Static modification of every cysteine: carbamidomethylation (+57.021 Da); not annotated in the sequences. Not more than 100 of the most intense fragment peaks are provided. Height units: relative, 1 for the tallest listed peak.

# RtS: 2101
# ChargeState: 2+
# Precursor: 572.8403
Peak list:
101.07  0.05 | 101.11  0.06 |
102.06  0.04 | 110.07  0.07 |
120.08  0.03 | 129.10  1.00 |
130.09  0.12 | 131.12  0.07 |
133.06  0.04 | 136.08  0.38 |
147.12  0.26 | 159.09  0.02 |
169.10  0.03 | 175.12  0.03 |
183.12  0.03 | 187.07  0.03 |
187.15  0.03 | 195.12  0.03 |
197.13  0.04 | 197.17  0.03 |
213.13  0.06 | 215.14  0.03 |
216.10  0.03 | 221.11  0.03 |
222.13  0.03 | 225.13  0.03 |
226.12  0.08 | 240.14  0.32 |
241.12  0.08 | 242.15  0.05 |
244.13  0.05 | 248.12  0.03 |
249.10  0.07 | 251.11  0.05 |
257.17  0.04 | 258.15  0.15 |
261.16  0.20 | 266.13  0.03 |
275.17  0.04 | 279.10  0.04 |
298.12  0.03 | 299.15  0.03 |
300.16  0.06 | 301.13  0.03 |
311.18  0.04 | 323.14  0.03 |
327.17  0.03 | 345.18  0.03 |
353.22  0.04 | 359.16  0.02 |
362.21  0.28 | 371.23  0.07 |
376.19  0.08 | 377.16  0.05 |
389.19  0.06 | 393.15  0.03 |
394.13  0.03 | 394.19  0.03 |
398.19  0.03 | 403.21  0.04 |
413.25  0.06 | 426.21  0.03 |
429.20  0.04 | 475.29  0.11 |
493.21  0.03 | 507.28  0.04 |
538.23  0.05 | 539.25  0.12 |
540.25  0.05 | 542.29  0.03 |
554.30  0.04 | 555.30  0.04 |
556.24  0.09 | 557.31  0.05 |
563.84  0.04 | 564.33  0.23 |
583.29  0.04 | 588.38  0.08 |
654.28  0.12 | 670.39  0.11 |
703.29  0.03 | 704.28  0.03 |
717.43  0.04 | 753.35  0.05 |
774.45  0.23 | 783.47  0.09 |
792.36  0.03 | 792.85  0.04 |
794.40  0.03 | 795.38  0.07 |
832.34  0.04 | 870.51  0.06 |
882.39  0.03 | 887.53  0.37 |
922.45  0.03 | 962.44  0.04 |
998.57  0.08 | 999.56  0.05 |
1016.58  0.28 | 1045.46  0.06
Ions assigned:
y1	147.12
y2	275.17
y3	362.21
y4	475.29
y5	588.38
y6	717.43
y7	774.45
y8	887.53
y9	1016.58
b2	258.15
b3	371.23
b6	670.39
b7	783.47
b8	870.51
b9	998.57
y1-H2O	129.10
y1-NH3	130.09
y2-H2O	257.17
y3-NH3	345.18
y9-NH3	999.56
b2-H2O	240.14
b2-NH3	241.12
b3-H2O	353.22
a1	101.11
precursor-H2O++	563.84
precursor-NH3++	564.33
internal GE	187.07
internal SQ	216.10
internal ELG	300.16
internal LGEI	413.25
immonium Q	101.07
immonium E	102.06
Ranked matches:
  KELGEIISQK (99%)
PTMs: none; Elemental formula: C50H89N13O17; Precursor mass error: +14.1 ppm; Intensity explained: 57%; Source protein: Ribosome-binding factor A (rbfA, A0A1D2K5S2); Precursor neutral mass: 1143.666 Da; Stretches of unproven order: none
Apparently also in the isolation window: IQQHYYEVDYDNK, 3+, precursor 572.27. Ions: b2 242.15, y2 261.16, y3 376.19, y4 539.25, y5 654.28, y6 753.35, y7 882.39, b7 962.44, y8 1045.46

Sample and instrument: Recorded for this sample: material: bacterial cells; medium: meat simulation medium; time: exponential growth phase. Digestion of the proteins employed trypsin. Tandem mass spectra were obtained on Q Exactive HF-X by means of HCD fragmentation.